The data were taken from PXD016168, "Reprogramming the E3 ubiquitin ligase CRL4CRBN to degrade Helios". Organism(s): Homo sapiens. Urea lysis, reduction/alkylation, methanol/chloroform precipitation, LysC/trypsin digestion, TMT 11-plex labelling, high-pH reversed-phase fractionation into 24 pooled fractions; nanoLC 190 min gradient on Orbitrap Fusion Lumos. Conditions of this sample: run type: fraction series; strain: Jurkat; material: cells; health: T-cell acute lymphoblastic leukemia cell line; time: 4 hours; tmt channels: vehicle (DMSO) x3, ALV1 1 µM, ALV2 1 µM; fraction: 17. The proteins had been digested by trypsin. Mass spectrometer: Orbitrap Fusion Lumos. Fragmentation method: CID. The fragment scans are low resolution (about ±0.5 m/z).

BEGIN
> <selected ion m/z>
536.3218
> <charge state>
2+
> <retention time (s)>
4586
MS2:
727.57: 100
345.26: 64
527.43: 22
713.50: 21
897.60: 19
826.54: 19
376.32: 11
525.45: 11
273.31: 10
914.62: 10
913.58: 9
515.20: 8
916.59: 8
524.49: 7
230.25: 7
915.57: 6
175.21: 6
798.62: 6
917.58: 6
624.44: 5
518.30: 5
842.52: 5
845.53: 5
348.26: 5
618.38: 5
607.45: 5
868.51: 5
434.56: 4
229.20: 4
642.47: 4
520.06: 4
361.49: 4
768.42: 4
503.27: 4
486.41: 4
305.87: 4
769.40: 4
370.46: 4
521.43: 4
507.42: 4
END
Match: (tmt)-DPLSALAR (98%)
Elemental formula: C44[13C]4H83N12[15N]O14
Calculated mass: 1070.6287 Da
Explained intensity: 57%
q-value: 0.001
Protein: Cytospin-A (SPECC1L, Q69YQ0)
Position in protein: 1000-1007
Measured neutral mass: 1070.629 Da
Assigned peaks: y7 = 727.57; b1 = 345.26; b5 = 713.50; b7 = 897.60; b6 = 826.54; y1 = 175.21; a6 = 798.62; b4-H2O = 624.44; y2-NH3 = 229.20; b4 = 642.47